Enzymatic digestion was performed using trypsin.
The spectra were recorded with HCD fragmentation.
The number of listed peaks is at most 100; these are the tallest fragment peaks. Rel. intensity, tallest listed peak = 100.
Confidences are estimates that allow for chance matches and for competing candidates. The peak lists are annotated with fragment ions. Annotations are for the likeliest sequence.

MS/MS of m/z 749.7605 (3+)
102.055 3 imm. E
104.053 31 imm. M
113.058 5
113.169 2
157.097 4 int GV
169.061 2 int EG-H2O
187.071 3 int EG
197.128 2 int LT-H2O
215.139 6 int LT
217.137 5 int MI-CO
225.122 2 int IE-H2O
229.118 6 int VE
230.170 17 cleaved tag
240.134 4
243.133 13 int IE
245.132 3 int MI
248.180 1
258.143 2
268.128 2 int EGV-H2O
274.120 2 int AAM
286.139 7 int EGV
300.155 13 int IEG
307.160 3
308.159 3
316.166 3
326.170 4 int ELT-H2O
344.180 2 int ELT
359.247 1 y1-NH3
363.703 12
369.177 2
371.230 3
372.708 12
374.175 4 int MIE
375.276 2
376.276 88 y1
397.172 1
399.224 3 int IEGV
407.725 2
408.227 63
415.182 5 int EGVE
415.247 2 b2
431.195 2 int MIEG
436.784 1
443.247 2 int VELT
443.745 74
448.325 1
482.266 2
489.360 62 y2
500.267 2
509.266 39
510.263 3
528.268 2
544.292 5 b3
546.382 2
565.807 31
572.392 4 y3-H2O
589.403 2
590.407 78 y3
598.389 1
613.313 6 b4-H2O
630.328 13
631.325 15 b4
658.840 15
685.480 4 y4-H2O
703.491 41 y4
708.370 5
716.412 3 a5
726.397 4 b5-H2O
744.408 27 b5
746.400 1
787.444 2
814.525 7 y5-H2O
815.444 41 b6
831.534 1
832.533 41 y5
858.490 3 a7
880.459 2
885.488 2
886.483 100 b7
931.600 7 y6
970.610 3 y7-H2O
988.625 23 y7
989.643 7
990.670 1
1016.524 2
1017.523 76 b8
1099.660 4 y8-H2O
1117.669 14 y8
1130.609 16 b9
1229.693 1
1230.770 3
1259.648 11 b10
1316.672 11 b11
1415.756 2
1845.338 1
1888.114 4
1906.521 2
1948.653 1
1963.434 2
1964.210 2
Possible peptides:
  (+229.16)-ANESLAAMIEGVELTLK(+229.16) [90%]
Calculated mass: 2246.2598 Da
Mass error: -0.0 ppm
Intensity explained: 71%
Bond coverage: 15 of 16
Observed mass: 2246.260 Da
Residues the ladder does not order: A1-N2